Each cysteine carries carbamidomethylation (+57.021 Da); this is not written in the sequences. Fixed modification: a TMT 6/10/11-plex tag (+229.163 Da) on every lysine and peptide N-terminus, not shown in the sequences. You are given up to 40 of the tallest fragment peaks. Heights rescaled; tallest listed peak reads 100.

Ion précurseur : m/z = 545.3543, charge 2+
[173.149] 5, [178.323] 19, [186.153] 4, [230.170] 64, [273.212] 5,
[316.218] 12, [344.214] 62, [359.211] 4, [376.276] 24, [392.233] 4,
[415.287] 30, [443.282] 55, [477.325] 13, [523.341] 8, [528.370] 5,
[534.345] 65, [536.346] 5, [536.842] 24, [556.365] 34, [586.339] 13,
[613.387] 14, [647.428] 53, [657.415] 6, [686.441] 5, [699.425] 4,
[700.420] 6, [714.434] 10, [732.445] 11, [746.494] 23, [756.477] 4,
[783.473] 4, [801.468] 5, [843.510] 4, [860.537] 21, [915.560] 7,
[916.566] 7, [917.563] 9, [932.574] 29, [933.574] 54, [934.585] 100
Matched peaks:
376.276	y1
477.325	y2
534.345	y3
647.428	y4
443.282	b3
556.365	b4
613.387	b5
714.434	b6
273.212	a1
415.287	a3
528.370	a4
686.441	a6
536.346	parent-18^2
536.842	parent-17^2
230.170	tag ion
Top candidate: AAALGTK - highly likely
Modifications: only the fixed ones
Chemical formula: C43[13C]8H90N10[15N]2O13
Share of listed intensity explained: 49%
Bond coverage: 4 of 6
From protein: Replication factor C subunit 1 (RFC1, P35251)
Location: 462-468

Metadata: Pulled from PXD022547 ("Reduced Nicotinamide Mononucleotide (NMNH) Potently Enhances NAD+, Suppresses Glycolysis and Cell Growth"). Sample species: Homo sapiens. Sample details: material: cultured cells. Digested with trypsin. Instrument: Orbitrap Fusion Lumos; fragmentation: HCD.